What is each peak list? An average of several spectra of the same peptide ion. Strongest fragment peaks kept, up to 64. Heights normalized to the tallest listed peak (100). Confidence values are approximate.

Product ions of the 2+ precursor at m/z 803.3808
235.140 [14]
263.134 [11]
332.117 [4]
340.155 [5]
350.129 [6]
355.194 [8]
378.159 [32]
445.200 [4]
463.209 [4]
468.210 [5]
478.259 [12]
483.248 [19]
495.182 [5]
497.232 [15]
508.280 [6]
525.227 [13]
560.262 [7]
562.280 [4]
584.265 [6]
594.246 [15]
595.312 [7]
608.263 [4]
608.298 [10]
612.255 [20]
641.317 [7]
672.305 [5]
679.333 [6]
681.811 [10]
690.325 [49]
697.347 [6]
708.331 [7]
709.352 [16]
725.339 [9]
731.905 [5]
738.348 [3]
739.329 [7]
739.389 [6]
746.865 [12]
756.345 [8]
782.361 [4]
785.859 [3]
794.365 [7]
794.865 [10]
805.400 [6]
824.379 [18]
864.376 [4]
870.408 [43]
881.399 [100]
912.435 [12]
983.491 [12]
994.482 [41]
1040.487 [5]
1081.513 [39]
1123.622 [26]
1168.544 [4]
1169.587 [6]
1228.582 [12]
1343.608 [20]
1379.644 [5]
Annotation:
- y4, 508.280
- y5 +S, 595.312
- y6 +N, 709.352
- y7 +D, 824.379
- y8 +G, 881.399
- y9 +I, 994.482
- y10 +S, 1081.513
- y11 +F, 1228.582
- y12 +D, 1343.608
- y12++, 672.305
- b2 +YV, 263.134
- b3 +D, 378.159
- b4 +F, 525.227
- b5 +S, 612.255
- b6 +I, 725.339
- b7 +G, 782.361
- y8-NH3, 864.376
- b5-H2O, 594.246
- a2, 235.140
- a4, 497.232
- a5, 584.265
- a6, 697.347
- prec-H2O++, 794.365
- int DFS-H2O, 332.117
- int DFS, 350.129
- int DFSI, 463.209
- prec-H2O++ iso1, 794.865
Matches:
1. YVDFSIGDNSGYLR (very high)
PTMs: none | Chemical formula: C72H104N18O24 | Theoretical neutral mass: 1604.7471 Da | Cleavages seen: 9 of 13

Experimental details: The biological source of the sample is Zea mays. MS/MS fragmentation: CID.